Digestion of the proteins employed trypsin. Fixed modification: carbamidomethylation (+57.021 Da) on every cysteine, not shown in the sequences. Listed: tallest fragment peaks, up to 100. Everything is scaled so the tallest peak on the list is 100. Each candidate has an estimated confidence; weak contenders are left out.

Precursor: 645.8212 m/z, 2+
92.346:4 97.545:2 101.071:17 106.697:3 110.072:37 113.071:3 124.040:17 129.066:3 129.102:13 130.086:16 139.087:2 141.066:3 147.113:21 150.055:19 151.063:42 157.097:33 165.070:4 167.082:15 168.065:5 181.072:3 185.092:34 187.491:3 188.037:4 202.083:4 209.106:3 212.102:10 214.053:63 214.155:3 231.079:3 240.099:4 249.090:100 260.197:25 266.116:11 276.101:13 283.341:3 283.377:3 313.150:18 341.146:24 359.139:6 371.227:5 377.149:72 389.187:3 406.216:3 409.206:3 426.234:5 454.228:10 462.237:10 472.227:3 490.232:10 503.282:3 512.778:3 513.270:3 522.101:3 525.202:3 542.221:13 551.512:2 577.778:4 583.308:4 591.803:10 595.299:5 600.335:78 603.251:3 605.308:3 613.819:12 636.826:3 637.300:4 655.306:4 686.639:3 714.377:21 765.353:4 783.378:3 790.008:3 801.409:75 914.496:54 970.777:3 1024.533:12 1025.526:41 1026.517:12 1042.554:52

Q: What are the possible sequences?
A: TM[Oxidation]QLSNPNEIK
ID confidence: confident

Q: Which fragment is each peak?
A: [(101.071, "Q immonium"), (129.102, "y1-H2O"), (130.086, "y1-NH3"), (147.113, "y1"), (185.092, "b2-CH4SO"), (202.083, "internal-SN"), (212.102, "internal-NP"), (231.079, "b2-H2O"), (249.090, "b2"), (260.197, "y2"), (276.101, "internal-M[Oxidation]Q"), (313.150, "b3-CH4SO"), (341.146, "internal-PNE"), (359.139, "b3-H2O"), (371.227, "y3-H2O"), (377.149, "b3"), (389.187, "internal-M[Oxidation]QL"), (426.234, "b4-CH4SO"), (454.228, "internal-PNEI"), (462.237, "a4"), (472.227, "b4-H2O"), (490.232, "b4"), (503.282, "y4"), (512.778, "y9-H2O++"), (513.270, "y9-NH3++"), (583.308, "y5-NH3"), (595.299, "y10++"), (600.335, "y5"), (613.819, "parent-CH4SO++"), (714.377, "y6"), (801.409, "y7"), (914.496, "y8"), (1024.533, "y9-H2O"), (1025.526, "y9-NH3"), (1042.554, "y9")]

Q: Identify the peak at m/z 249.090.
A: m/z 249.090 is due to b2, that is, the first 2 residues (TM), charge 1+.